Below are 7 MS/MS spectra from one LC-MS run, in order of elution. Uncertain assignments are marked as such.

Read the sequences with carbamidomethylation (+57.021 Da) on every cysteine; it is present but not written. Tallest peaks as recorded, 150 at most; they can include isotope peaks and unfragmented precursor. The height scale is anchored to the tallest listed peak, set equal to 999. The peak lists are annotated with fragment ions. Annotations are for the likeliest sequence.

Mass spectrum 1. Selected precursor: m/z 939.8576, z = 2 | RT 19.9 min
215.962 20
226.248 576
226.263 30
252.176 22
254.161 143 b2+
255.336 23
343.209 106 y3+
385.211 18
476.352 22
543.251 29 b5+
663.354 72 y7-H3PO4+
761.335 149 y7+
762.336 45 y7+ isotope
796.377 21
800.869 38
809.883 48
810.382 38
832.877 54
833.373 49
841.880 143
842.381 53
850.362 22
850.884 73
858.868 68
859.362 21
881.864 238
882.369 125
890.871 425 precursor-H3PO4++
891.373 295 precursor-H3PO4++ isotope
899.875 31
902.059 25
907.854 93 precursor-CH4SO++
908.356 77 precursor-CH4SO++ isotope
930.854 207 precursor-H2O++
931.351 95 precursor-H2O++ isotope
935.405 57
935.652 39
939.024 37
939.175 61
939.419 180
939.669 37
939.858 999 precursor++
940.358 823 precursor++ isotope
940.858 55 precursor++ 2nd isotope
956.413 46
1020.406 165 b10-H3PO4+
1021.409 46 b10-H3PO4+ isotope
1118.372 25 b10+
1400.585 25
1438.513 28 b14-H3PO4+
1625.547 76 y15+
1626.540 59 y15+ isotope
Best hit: RPSSDSM[+15.9949]SSS[+79.9663]PPGS[+79.9663]PAR
Assignment confidence: 45%
Also possible: RPSSDSM[+15.9949]S[+79.9663]SSPPGS[+79.9663]PAR [20%]; RPSSDS[+79.9663]M[+15.9949]SSSPPGS[+79.9663]PAR [20%]
Too few site-determining ions to place the modification firmly.
Measured neutral mass: 1877.701 Da

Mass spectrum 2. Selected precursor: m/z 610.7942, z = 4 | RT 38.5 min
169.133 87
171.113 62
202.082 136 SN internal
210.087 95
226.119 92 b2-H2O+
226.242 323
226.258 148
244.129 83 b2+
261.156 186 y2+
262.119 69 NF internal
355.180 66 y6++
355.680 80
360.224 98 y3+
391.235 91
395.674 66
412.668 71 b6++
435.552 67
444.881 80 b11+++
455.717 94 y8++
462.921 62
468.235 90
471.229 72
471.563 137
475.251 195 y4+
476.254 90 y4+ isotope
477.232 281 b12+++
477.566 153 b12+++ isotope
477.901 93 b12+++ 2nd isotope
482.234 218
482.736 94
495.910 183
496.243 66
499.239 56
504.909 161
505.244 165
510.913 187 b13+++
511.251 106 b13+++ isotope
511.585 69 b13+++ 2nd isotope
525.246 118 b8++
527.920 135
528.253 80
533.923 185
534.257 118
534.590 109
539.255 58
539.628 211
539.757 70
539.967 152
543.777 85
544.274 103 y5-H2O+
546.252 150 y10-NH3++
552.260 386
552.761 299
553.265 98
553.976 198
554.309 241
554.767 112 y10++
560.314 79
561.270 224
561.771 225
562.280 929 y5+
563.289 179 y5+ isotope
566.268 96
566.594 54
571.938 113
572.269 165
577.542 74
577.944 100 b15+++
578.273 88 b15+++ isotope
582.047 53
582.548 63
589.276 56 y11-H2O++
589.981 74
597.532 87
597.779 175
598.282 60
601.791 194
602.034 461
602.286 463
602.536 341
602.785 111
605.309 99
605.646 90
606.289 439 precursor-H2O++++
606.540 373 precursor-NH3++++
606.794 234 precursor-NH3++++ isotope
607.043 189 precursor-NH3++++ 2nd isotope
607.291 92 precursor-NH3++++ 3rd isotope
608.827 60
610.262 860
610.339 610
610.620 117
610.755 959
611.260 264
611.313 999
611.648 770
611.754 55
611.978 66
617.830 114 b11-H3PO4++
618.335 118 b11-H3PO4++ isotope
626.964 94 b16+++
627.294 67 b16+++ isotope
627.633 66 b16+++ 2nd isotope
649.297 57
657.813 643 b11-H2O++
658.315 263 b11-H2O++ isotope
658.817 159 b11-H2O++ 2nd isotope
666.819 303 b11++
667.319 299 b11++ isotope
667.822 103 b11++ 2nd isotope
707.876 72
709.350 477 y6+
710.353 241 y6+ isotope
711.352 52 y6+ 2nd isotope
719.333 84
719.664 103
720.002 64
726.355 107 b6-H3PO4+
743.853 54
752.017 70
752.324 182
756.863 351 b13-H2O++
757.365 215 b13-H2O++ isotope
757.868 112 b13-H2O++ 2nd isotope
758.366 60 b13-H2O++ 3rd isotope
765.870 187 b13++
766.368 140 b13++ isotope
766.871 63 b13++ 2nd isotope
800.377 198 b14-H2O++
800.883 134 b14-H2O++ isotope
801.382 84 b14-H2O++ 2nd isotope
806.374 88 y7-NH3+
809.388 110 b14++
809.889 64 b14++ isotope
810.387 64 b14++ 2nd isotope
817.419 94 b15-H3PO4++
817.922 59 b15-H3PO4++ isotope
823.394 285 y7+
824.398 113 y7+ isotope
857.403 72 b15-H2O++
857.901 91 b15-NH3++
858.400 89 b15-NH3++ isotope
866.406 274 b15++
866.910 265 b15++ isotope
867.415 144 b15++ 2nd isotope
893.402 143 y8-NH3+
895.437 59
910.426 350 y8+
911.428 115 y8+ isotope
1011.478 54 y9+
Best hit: KDEQRS[+79.9663]PKPVSPTSNFSDVNK
Assignment confidence: 95%
Bonds covered: 12 of 20
Measured neutral mass: 2439.148 Da

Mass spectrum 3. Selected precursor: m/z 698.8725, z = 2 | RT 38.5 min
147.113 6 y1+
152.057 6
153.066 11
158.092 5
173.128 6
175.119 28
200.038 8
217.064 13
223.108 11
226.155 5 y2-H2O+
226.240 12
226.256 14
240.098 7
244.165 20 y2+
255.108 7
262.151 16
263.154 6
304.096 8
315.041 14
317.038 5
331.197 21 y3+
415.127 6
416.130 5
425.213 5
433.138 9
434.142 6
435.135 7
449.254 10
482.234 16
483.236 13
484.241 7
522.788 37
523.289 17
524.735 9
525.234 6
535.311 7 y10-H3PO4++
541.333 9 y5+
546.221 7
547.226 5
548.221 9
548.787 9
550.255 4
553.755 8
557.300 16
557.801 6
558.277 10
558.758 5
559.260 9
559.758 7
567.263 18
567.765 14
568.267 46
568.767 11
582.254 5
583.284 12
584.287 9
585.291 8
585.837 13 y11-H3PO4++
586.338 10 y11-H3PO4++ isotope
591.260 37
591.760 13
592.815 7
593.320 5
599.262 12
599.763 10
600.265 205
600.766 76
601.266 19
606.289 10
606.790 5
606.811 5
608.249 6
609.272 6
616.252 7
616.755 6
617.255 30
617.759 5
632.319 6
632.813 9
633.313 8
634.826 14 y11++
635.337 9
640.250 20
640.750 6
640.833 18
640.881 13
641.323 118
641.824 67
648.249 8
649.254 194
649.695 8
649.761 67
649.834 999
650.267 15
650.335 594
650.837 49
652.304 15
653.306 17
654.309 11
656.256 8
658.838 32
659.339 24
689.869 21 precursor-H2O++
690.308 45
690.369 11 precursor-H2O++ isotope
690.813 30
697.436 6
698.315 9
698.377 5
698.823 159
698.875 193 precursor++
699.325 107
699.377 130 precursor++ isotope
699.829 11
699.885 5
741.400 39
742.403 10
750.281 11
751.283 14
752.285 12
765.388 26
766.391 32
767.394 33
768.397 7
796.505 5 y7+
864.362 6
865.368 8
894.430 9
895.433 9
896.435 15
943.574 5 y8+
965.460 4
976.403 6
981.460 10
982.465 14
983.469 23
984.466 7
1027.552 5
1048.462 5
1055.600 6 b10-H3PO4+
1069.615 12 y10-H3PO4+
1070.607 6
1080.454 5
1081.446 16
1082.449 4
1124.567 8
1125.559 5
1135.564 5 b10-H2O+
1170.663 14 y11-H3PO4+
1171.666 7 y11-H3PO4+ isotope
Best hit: KTGS[+79.9663]FVRPISPK
Assignment confidence: 60%
Also possible: KT[+79.9663]GSFVRPISPK [20%]; KTGSFVRPIS[+79.9663]PK [10%]
Too few site-determining ions to place the modification firmly.
Protein match: AMP deaminase (AMPD, O80452)
Measured neutral mass: 1395.730 Da

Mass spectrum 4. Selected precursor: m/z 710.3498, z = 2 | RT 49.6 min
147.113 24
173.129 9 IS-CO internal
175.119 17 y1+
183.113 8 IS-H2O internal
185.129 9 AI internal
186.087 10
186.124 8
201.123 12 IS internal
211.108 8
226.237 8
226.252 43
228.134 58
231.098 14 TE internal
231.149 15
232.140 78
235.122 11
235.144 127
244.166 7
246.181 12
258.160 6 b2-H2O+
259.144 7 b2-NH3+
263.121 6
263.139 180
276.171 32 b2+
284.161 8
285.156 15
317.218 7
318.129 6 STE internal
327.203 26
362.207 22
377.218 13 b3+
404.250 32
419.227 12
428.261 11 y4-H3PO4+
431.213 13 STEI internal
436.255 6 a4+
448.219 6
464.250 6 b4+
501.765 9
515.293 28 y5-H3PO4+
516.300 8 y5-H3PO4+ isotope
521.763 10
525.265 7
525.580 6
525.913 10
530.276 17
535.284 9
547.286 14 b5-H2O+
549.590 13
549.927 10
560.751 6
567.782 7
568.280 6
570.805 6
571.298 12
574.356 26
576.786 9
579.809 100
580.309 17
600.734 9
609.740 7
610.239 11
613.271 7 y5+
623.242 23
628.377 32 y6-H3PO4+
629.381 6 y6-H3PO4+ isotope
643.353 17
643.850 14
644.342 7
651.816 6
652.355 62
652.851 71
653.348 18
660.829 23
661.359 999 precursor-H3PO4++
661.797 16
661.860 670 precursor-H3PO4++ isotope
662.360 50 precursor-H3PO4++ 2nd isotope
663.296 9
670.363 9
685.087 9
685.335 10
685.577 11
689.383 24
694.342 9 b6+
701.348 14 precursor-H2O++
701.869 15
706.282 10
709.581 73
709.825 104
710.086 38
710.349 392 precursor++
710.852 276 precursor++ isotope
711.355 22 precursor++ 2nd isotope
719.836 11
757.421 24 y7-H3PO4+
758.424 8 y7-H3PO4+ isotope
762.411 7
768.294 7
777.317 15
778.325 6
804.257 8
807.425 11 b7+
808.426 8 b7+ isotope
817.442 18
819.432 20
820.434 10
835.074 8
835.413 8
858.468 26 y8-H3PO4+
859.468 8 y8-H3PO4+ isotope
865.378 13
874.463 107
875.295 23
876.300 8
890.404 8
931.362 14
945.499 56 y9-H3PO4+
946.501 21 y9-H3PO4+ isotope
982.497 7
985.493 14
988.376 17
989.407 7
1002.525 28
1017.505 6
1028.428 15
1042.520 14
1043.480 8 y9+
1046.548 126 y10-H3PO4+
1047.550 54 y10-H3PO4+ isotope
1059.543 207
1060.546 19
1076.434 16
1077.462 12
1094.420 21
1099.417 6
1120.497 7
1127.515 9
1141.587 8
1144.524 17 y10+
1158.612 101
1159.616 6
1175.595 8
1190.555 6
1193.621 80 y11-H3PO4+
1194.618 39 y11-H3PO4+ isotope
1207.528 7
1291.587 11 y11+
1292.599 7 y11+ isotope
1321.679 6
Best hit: KFTSTEISAIS[+79.9663]R
Assignment confidence: 80%
Also possible: KFTSTEIS[+79.9663]AISR [20%]
Too few site-determining ions to place the modification firmly.
Measured neutral mass: 1418.685 Da
Probably co-isolated: VYVGQGQDGISAVK, 2+, precursor 710.88. Ions: 147.113 = y1+ | 246.181 = y2+ | 263.139 = b2+ | 317.218 = y3+ | 362.207 = b3+ | 404.250 = y4+ | 419.227 = b4+ | 574.356 = y6+ | 689.383 = y7+ | 817.442 = y8+ | 874.463 = y9+ | 1002.525 = y10+ | 1017.505 = b10+ | 1059.543 = y11+ | 1158.612 = y12+ | 1321.679 = y13+

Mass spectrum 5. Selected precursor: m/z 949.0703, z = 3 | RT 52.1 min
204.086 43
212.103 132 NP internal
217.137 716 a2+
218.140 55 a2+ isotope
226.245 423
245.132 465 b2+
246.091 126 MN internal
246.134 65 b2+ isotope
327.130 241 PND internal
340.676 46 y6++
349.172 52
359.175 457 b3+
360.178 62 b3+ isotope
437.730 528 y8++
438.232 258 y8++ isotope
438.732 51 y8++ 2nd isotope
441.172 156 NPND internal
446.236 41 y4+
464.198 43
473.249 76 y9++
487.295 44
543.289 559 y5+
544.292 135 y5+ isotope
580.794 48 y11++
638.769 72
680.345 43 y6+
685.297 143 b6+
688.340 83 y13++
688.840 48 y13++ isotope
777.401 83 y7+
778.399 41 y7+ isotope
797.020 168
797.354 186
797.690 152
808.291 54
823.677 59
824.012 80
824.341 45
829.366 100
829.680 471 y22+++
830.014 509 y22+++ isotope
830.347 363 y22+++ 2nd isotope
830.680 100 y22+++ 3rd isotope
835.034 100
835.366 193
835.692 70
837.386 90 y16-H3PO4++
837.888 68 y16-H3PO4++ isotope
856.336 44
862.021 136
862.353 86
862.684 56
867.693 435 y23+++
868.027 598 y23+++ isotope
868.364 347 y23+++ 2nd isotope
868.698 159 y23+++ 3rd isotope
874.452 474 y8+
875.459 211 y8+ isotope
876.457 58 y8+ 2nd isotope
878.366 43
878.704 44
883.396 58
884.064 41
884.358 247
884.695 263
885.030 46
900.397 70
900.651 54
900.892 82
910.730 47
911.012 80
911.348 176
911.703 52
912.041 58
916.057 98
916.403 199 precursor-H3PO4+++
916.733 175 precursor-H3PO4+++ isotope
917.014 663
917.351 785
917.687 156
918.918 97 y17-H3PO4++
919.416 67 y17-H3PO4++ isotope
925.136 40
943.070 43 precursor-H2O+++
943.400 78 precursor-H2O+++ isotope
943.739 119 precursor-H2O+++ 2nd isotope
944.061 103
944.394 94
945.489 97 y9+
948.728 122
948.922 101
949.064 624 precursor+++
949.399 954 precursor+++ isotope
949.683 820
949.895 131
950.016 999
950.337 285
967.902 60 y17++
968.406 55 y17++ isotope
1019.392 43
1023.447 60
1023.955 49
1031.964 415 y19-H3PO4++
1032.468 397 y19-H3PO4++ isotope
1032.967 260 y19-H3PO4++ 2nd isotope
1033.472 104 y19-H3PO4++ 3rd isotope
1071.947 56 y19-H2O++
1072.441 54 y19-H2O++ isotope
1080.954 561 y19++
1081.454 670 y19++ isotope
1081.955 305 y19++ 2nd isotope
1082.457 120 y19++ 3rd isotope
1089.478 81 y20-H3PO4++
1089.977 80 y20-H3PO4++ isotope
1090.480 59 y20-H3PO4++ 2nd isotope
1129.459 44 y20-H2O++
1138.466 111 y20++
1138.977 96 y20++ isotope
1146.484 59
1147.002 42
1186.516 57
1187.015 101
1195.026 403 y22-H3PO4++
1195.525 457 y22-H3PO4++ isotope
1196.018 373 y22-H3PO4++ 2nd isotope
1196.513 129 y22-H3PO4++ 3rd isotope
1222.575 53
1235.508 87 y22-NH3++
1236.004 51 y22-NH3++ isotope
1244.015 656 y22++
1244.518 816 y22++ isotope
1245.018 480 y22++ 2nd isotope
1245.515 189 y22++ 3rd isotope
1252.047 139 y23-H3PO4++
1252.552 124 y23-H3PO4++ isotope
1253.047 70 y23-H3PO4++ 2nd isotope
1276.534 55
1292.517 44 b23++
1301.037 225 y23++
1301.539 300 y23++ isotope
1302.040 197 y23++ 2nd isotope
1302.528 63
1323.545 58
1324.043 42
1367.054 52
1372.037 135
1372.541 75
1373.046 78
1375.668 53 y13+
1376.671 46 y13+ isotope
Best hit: IMNPNDPEYNS[+79.9663]DSQSQAPPHPPSSR
Assignment confidence: 95%
Bonds covered: 14 of 24
Measured neutral mass: 2844.189 Da

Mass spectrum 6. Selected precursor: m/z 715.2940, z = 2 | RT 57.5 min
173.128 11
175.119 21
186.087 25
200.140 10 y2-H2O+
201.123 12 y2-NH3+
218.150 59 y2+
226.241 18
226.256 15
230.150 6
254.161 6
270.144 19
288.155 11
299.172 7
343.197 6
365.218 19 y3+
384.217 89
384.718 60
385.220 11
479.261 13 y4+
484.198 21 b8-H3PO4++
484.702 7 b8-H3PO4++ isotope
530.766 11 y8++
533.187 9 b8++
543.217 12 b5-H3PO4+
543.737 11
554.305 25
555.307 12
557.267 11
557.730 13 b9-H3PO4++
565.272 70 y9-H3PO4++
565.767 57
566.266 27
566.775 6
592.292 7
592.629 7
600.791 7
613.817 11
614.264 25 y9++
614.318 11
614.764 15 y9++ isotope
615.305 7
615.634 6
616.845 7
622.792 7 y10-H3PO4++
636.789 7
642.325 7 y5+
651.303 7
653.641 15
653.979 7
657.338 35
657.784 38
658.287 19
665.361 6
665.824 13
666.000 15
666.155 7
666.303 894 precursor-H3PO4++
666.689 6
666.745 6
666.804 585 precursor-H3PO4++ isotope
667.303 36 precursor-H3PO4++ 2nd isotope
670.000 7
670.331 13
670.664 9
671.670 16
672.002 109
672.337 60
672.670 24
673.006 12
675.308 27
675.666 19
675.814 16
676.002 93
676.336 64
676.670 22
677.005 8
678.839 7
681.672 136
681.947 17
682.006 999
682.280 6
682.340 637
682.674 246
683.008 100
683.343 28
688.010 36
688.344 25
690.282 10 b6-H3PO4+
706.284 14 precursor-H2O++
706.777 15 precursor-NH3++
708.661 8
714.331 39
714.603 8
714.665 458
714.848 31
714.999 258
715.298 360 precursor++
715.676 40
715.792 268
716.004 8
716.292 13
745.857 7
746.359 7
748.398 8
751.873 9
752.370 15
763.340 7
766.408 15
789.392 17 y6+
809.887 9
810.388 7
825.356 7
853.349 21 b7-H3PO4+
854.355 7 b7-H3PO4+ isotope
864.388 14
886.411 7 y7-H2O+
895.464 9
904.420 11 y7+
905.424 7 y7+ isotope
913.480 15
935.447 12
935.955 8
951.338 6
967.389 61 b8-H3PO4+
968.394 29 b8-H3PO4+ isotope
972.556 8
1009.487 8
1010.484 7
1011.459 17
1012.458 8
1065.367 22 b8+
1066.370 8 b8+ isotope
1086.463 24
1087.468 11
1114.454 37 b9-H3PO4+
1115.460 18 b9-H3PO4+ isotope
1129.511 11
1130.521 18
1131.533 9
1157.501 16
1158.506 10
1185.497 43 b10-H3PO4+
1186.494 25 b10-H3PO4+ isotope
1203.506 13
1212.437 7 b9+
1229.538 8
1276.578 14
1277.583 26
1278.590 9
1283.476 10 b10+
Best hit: SDS[+79.9663]RDFYNFAK
Assignment confidence: 85%
Also possible: S[+79.9663]DSRDFYNFAK [10%]
Too few site-determining ions to place the modification firmly.
Bonds covered: 9 of 10
Measured neutral mass: 1428.573 Da

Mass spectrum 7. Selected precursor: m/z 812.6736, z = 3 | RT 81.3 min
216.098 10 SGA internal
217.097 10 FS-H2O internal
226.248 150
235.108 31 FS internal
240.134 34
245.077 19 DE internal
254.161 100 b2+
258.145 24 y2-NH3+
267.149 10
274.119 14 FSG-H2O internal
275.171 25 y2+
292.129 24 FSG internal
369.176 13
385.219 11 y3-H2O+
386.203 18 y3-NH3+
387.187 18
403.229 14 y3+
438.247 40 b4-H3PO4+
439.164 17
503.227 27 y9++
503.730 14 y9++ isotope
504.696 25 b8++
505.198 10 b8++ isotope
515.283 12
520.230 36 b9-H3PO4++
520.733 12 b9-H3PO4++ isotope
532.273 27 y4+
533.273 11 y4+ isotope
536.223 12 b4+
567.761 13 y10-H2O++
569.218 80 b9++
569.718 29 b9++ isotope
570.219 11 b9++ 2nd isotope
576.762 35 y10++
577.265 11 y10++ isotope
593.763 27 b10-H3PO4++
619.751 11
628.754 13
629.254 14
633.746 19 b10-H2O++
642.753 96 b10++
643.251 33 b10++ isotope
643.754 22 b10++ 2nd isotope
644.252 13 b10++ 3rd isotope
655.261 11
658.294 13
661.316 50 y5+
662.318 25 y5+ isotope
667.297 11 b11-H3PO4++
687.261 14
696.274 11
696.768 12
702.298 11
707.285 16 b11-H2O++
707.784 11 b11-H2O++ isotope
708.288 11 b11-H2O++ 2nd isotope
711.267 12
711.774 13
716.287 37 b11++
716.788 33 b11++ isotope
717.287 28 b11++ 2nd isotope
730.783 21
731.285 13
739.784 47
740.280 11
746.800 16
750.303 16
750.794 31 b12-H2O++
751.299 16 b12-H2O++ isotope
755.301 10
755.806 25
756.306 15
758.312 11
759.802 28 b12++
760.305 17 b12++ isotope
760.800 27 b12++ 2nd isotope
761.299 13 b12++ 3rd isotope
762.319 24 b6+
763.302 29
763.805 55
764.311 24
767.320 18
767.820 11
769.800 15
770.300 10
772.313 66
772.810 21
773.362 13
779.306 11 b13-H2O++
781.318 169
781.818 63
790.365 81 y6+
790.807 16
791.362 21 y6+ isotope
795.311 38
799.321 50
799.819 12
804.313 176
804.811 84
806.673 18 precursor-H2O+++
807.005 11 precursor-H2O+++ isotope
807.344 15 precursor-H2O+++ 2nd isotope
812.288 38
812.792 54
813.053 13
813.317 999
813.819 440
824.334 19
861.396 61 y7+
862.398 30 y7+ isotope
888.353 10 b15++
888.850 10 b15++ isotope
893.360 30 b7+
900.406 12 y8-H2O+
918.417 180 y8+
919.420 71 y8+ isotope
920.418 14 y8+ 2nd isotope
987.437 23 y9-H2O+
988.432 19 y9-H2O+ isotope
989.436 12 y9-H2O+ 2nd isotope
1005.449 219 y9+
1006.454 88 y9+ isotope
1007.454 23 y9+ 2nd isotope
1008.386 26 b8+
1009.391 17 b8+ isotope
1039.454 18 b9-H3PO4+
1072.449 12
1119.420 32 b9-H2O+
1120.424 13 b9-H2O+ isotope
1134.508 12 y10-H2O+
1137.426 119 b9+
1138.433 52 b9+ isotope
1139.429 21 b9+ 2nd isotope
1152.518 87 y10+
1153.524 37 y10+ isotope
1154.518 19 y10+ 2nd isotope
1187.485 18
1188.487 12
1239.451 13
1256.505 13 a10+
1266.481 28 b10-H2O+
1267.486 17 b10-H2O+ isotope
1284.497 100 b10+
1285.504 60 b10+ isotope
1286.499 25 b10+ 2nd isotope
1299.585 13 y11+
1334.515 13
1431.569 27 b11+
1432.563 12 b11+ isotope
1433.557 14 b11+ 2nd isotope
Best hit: RPTT[+79.9663]PEMDEFFSGAEEEQQK
Assignment confidence: 60%
Also possible: RPT[+79.9663]TPEMDEFFSGAEEEQQK [40%]
Too few site-determining ions to place the modification firmly.
Measured neutral mass: 2434.999 Da

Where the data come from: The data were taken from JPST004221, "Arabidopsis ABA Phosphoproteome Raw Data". In terms of species, the sample is from Arabidopsis thaliana. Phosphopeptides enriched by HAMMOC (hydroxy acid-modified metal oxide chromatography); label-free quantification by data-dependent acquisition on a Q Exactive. Peptides were generated by digestion with trypsin. MS2 spectra: HCD, acquired on Q Exactive.